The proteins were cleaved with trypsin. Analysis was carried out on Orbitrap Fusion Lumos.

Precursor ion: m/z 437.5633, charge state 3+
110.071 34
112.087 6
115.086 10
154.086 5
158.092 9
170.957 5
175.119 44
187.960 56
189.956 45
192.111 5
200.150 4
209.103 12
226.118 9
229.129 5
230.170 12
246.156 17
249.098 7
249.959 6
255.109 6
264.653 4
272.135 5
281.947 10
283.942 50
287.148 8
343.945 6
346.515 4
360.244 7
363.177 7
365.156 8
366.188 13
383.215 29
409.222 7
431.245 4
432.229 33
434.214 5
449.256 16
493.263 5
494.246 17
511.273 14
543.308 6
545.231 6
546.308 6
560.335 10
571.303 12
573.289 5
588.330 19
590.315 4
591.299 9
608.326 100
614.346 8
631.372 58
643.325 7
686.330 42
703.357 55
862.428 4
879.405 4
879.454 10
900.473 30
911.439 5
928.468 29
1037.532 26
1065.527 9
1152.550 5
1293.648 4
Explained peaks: 175.119: y(1), 246.156: y(2), 383.215: y(3), 192.111: y(3)++, 511.273: y(4), 608.326: y(5), 879.454: y(7), 432.229: b(2), 588.330: b(3), 703.357: b(4), 928.468: b(6), 1065.527: b(7), 158.092: y(1)-NH3, 229.129: y(2)-NH3, 366.188: y(3)-NH3, 493.263: y(4)-H2O, 494.246: y(4)-NH3, 591.299: y(5)-NH3, 862.428: y(7)-NH3, 571.303: b(3)-NH3, 686.330: b(4)-NH3, 911.439: b(6)-NH3, 560.335: a(3), 900.473: a(6), 1037.532: a(7), 209.103: internal HA, 226.118: internal PQ, 272.135: internal DR, 363.177: internal PQH, 434.214: internal PQHA, 110.071: imm. H, 112.087: imm. R-NH3, 230.170: tag ion
Best hit: (+229.16)-SDRDPQHAR (almost certain)
Chemical formula: C50[13C]4H88N19[15N]O18
Monoisotopic mass: 1309.6690 Da
Share of listed intensity explained: 63%
Measured neutral mass: 1309.668 Da
Order taken from the database: S1-D2